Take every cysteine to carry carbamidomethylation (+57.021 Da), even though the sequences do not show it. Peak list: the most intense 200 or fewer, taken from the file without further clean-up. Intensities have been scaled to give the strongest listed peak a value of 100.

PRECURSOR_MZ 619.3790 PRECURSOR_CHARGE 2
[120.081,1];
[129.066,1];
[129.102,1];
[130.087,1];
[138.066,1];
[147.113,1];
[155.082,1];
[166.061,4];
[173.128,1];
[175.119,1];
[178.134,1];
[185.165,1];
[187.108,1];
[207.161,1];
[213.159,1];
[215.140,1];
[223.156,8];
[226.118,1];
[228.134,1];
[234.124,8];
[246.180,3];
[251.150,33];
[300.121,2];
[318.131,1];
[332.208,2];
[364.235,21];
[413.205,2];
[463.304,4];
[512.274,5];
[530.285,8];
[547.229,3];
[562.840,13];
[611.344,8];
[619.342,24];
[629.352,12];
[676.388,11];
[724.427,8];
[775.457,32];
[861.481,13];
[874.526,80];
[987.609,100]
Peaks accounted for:
147.113,y1
246.180,y2
676.388,y6
775.457,y7
874.526,y8
987.609,y9
562.840,y10++
251.150,b2
364.235,b3
463.304,b4
129.102,y1-H2O
130.087,y1-NH3
861.481,b8-H2O
223.156,a2
185.165,internal IV-CO
187.108,internal VS
213.159,internal IV
215.140,internal TL
300.121,internal SET-H2O
318.131,internal SET
Best candidate: LHIVVSETLVK (confidence 99%)
PTMs: none
Theoretical neutral mass: 1236.7442 Da
Error: -0.6 ppm
Bonds covered: 7 of 10
Protein match: Collagen alpha-1(XIV) chain (COL14A1, Q05707)
Location: 1360-1370
Order not shown by the fragments: S6-L9

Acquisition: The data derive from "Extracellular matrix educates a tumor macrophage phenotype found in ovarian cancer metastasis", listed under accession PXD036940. Sample: Homo sapiens. Sample conditions: clinical group: ovarian cancer metastasis; extract: ECM enrichment, urea solubilization, trypsin digest. Proteins were subjected to digestion with trypsin. Analysis was carried out on Q Exactive.